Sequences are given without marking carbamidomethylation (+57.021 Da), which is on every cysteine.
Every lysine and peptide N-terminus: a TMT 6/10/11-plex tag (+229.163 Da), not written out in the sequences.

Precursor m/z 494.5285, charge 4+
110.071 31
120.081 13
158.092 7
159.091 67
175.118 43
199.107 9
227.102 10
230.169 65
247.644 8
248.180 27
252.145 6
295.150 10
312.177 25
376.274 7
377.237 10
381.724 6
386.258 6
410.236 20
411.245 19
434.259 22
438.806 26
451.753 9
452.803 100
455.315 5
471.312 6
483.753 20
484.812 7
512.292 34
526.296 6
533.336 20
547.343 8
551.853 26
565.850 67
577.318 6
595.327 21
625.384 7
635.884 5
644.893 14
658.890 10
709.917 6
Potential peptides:
* FGIKPEWM[+15.9949]TVHR, very strong
Calculated monoisotopic mass: 1974.0915 Da; Mass error: -3.3 ppm; Cleavages seen: 10 of 11; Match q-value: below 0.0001; Observed mass: 1974.085 Da; Order not shown by the fragments: P5-E6
Peak annotations: 110.07 is Imm-H; 120.08 is Imm-F; 158.09 is y1-17; 159.09 is Imm-W; 175.12 is y1; 199.11 is int PE-28; 227.10 is int PE; 230.17 is whole tag; 247.64 is y4-18^2; 295.15 is y2-17; 312.18 is y2; 377.24 is b1; 411.25 is y3; 434.26 is b2; 452.80 is b4^2; 455.32 is int KP; 512.29 is y4; 547.34 is b3; 565.85 is b6^2; 595.33 is y5-64; 658.89 is b7^2

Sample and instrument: Taxon: Mus musculus. Experimental condition: material: CD4+ T cell blasts; extract: streptavidin affinity purification; mixed: p110δ-AviTag vs control pull-down, unstimulated vs TCR-stimulated. Digest: trypsin. The fragmentation method was HCD, and the measurements were made on Q Exactive Plus.